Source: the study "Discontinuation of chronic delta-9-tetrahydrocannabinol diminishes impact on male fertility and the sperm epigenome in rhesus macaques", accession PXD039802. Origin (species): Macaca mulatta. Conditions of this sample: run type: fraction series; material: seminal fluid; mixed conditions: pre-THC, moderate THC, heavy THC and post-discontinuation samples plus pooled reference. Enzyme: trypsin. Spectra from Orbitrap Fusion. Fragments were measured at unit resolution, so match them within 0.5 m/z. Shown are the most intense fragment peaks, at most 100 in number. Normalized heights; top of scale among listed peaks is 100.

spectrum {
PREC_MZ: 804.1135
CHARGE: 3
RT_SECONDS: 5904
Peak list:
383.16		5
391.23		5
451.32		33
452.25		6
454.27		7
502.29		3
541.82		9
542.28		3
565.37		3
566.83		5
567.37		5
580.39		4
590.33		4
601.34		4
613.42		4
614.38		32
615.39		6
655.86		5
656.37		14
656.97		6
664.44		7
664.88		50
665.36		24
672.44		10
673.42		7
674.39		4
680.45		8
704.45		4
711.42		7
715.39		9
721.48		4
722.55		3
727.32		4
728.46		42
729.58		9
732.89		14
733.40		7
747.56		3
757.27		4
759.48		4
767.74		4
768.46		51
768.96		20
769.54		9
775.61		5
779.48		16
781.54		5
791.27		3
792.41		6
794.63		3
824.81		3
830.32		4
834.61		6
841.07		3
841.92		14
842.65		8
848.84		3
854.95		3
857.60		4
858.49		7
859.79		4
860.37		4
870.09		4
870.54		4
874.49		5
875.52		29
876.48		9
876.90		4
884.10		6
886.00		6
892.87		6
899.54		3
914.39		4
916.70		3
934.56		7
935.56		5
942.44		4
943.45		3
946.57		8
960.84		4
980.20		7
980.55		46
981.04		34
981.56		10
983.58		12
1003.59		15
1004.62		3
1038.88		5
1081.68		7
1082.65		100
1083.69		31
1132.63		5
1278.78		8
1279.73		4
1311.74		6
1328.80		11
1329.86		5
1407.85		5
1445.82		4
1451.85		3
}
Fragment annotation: 451.32 is y1, 452.25 is y1 M+1, 541.82 is b7^2, 567.37 is b2, 590.33 is b8^2, 614.38 is y2, 615.39 is y2 M+1, 664.88 is y9^2, 680.45 is b3, 704.45 is b10^2, 711.42 is y3-NH3, 728.46 is y3, 729.58 is y3 M+1, 732.89 is b11^2, 768.46 is b12^2, 781.54 is b4, 841.92 is b13^2, 858.49 is y4-NH3, 875.52 is y4, 876.48 is y4 M+1, 946.57 is y5, 980.55 is b15^2, 983.58 is b6, 1003.59 is y6, 1004.62 is y6 M+1, 1082.65 is b7, 1083.69 is b7 M+1, 1132.63 is y7, 1278.78 is b9, 1279.73 is b9 M+1, 1328.80 is y9, 1329.86 is y9 M+1, 1407.85 is b10
Proposed sequence: [TMTpro]-VYLTSDVPVEGAFNYK[TMTpro] [0.99]
Calculated mass: 2409.3077 Da
Intensity explained: 59%
Bonds covered: 13 of 15
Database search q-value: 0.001
Observed mass: 2409.319 Da
Order not fixed by the main ion series: V1-Y2, S5-D6